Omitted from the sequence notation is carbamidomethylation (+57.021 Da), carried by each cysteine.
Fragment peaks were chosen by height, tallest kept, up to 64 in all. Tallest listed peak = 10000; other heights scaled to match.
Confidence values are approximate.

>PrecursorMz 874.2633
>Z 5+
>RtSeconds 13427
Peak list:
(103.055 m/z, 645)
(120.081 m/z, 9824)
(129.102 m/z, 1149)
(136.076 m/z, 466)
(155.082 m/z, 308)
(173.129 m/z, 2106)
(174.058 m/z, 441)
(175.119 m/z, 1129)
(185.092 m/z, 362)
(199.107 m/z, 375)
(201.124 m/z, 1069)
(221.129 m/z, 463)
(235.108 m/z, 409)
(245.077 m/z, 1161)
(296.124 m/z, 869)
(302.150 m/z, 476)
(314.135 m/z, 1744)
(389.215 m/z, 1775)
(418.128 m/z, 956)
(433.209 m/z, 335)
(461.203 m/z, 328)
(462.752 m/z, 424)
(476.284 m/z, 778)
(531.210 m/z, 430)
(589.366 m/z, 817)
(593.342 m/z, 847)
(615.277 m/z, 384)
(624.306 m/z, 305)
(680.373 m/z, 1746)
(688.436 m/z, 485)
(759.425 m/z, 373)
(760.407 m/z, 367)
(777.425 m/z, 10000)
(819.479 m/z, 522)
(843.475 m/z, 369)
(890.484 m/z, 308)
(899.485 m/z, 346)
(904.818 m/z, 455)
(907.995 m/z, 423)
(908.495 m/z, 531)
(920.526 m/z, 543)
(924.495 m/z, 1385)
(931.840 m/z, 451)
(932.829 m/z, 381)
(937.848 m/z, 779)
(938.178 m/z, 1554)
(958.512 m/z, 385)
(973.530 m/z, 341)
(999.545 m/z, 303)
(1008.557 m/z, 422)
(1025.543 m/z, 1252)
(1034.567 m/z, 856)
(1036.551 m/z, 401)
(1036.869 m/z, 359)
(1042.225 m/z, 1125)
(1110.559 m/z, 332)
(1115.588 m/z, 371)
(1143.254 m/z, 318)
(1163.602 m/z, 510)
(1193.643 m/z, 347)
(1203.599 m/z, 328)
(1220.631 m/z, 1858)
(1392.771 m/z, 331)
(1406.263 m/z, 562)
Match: SLSDTVEKLKDEVLKETVSQRPGATVPTDFATFPSSAFLR - 90%
Modified residues: none; Formula: C194H312N50O64; Precursor error: +2.4 ppm; Cleavages seen: 16 of 39; Taxon: Homo sapiens; Stretches of unproven order: S1-L2, S3-L9, K10-K15, V18-Q20, P22-T25, P27-D29, F30-A31, S36-L39
Explained peaks:
y_7 777.425
immonium F 120.081
a_2 173.129
y_7++ 389.215
y_6 680.373
int PTD 314.135
b_26+++ isotope 938.178
y_8 924.495
y_9 1025.543
int DE 245.077
y_1 175.119
b_29+++ 1042.225
b_2 201.124
int PTD-H2O 296.124
y_5 593.342
b_26+++ 937.848
b_26++ 1406.263
b_16++ isotope 908.495
b_25+++ 904.818
y_8++ 462.752
b_16++ 907.995
b_17++ 958.512
int PT 199.107
y_7-H2O 759.425
b_20++ 1115.588
b_15++ 843.475
y_7-NH3 760.407
int PS 185.092
b_21++ 1193.643
b_16-NH3++ 899.485
b_9 973.530
int TFPS 433.209
int PTDF 461.203
int PG 155.082
b_18-NH3++ 999.545

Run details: The sample comes from Homo sapiens. Sample conditions: material: peripheral blood mononuclear cells; treatment: inflammatory stimulation plus dexamethasone; extract: nuclear proteins; method: Q Exactive LC-MS/MS. Proteins were proteolysed with trypsin. Frag. method: HCD.